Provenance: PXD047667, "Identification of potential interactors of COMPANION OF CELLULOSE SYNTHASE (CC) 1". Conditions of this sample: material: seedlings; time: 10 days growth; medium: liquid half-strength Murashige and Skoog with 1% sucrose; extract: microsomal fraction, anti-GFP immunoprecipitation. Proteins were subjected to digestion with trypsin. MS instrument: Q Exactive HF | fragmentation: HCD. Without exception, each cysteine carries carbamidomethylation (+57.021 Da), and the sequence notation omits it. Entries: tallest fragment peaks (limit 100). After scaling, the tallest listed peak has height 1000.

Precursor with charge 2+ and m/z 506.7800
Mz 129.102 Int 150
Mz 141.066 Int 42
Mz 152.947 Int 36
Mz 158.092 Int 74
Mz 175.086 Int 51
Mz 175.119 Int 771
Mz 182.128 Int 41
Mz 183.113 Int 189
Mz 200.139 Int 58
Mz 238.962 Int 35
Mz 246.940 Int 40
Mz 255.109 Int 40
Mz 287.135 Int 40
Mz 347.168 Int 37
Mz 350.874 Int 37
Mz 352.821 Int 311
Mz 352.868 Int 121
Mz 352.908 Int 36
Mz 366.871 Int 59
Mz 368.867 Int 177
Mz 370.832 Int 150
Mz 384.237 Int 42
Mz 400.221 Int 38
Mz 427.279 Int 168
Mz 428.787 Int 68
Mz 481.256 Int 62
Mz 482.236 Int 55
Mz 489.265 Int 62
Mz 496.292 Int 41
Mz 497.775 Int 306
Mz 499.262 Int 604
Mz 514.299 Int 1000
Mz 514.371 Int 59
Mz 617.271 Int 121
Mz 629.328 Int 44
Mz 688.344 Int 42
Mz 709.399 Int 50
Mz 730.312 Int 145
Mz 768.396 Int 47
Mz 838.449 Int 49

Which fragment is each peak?
y1-NH3 (158.09) | y1 (175.12) | a2 (200.14) | y2-NH3 (287.14) | b3 (384.24) | y3-NH3 (400.22) | b4-H2O (481.26) | b4-NH3 (482.24) | y4-H2O (496.29) | parent-H2O²⁺ (497.78) | b4 (499.26) | y4 (514.30) | y5 (629.33) | b6 (709.40) | y6-NH3 (768.40) | b7 (838.45)

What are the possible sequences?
{"QVRDPIER": "95%"}

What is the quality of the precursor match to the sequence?
Computed m/z 506.7803, giving -0.7 ppm error.

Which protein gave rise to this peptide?
Pyruvate dehydrogenase E1 component subunit alpha-2, mitochondrial (IAR4, Q8H1Y0), residues 315 to 322; number of other genes with the same peptide: 2.

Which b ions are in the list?
b3, b4, b6 and b7.